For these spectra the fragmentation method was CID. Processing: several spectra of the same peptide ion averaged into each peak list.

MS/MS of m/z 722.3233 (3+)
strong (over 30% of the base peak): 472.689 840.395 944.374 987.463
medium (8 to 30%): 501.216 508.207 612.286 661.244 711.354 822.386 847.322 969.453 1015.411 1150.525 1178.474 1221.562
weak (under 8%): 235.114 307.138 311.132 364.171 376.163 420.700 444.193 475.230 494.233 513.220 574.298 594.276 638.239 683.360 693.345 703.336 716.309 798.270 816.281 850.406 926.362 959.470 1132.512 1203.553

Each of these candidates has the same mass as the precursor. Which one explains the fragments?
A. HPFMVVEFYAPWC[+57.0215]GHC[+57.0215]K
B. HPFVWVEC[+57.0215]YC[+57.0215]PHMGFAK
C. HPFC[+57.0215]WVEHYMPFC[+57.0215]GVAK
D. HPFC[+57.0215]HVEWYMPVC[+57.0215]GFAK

Best fit: A

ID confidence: almost certain, 99%
Labelled peaks:
m/z 307.138: y2
m/z 444.193: y3
m/z 501.216: y4
m/z 661.244: y5
m/z 847.322: y6
m/z 944.374: y7
m/z 472.689: y7++
m/z 1015.411: y8
m/z 508.207: y8++
m/z 1178.474: y9
m/z 235.114: b2
m/z 513.220: b4
m/z 612.286: b5
m/z 711.354: b6
m/z 840.395: b7
m/z 420.700: b7++
m/z 987.463: b8
m/z 494.233: b8++
m/z 1150.525: b9
m/z 1221.562: b10
m/z 364.171: b3-H2O
m/z 594.276: b5-H2O
m/z 693.345: b6-H2O
m/z 822.386: b7-H2O
m/z 969.453: b8-H2O
m/z 1132.512: b9-H2O
m/z 1203.553: b10-H2O
m/z 683.360: a6
m/z 959.470: a8
m/z 716.309: parent-H2O+++
m/z 311.132: int FY
m/z 376.163: int PFM
m/z 475.230: int PFMV
m/z 574.298: int PFMVV
m/z 638.239: int PWC[+57.0215]GH
m/z 703.336: int PFMVVE
m/z 798.270: int PWC[+57.0215]GHC[+57.0215]